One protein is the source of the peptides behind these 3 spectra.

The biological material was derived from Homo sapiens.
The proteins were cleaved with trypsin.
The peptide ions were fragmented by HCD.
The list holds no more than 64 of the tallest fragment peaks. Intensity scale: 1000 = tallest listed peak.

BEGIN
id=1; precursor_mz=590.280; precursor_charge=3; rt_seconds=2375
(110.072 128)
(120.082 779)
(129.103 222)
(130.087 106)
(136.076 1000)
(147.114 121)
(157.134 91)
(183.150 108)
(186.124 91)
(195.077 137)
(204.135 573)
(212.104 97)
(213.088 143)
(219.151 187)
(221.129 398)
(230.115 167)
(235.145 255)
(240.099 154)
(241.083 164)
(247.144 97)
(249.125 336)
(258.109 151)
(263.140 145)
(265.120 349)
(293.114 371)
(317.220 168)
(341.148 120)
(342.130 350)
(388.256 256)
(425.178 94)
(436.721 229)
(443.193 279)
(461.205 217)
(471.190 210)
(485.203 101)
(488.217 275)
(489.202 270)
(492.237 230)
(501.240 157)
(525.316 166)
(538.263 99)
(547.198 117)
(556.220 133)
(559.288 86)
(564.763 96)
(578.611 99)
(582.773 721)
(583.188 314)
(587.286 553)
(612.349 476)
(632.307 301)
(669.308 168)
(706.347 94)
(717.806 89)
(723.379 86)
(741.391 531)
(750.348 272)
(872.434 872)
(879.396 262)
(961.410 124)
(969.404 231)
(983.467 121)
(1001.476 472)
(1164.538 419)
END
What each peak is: 136.076 = imm. Y, 872.434 = y8, 120.082 = imm. F, 582.773 = y10²⁺, 204.135 = y2, 587.286 = b5-H2O, 741.391 = y7, 612.349 = y6, 1001.476 = y9, 1164.538 = y10, 221.129 = internal-TF-CO, 293.114 = internal-YE, 342.130 = b3-NH3, 265.120 = internal-YE-CO, 249.125 = internal-TF, 632.307 = y11²⁺, 488.217 = b4-H2O, 750.348 = b6-H2O, 489.202 = b4-NH3, 879.396 = b7-H2O, 388.256 = y4, 235.145 = internal-VY-CO, 492.237 = y9-H2O²⁺, 436.721 = y8²⁺, 129.103 = y1-H2O, 219.151 = internal-FV-CO, 317.220 = y3, 230.115 = a2, 525.316 = y5, 241.083 = b2-NH3, 501.240 = y9²⁺, 240.099 = b2-H2O, 258.109 = b2, 263.140 = internal-VY, 110.072 = imm. H, 147.114 = y1, 983.467 = y9-H2O, 341.148 = b3-H2O, 130.087 = y1-NH3, 247.144 = internal-FV, 425.178 = internal-ESHA, 186.124 = y2-H2O, 717.806 = b12-H2O²⁺, 723.379 = y7-H2O
Sequence: QETFVYEMESHAIGK 99%

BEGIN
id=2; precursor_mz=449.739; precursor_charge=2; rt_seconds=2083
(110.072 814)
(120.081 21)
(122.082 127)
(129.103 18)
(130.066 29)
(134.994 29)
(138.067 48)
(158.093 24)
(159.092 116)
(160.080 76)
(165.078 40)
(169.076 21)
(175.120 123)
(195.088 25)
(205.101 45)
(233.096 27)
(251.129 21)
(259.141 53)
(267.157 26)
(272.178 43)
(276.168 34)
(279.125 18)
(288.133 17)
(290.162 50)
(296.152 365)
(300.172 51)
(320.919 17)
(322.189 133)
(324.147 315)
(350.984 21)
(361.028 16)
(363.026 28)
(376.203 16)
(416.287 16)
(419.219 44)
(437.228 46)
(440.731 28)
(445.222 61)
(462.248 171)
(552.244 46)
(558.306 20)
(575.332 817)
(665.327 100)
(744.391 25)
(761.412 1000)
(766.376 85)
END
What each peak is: 761.412 = y5, 575.332 = y4, 110.072 = imm. H, 296.152 = a2, 324.147 = b2, 462.248 = y3, 175.120 = y1, 159.092 = imm. W, 445.222 = y3-NH3, 259.141 = y2-NH3, 300.172 = internal-WL, 437.228 = b3, 419.219 = b3-H2O, 272.178 = internal-WL-CO, 276.168 = y2, 440.731 = prec-H2O²⁺, 744.391 = y5-NH3, 158.093 = y1-NH3, 558.306 = y4-NH3, 288.133 = internal-WT
Sequence: HWLWTR 99%

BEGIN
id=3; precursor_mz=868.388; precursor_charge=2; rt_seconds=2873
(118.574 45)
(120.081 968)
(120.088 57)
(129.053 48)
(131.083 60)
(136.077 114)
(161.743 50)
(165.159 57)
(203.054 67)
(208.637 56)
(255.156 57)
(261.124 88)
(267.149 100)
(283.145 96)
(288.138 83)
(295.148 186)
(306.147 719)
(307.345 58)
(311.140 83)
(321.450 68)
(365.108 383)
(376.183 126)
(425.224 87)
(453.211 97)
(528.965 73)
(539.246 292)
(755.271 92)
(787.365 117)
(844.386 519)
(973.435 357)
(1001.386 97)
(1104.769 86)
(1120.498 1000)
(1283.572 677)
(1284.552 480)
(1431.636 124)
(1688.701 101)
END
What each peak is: 1120.498 = y9, 120.081 = imm. F, 306.147 = b3, 1283.572 = y10, 844.386 = y7, 973.435 = y8, 539.246 = y4, 376.183 = y3, 787.365 = y6, 136.077 = imm. Y, 453.211 = b4, 283.145 = internal-FY-CO, 311.140 = internal-FY, 288.138 = b3-H2O, 131.083 = a2
Sequence: SAFFYFEGTFYNDK 99%

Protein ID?
snRNA-activating protein complex subunit 3 (SNAPC3, Q92966).

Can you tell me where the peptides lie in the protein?
QETFVYEMESHAIGK (152-166), SAFFYFEGTFYNDK (249-262), HWLWTR (347-352).

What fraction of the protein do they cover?
That is 35 of 411 residues, so 9%.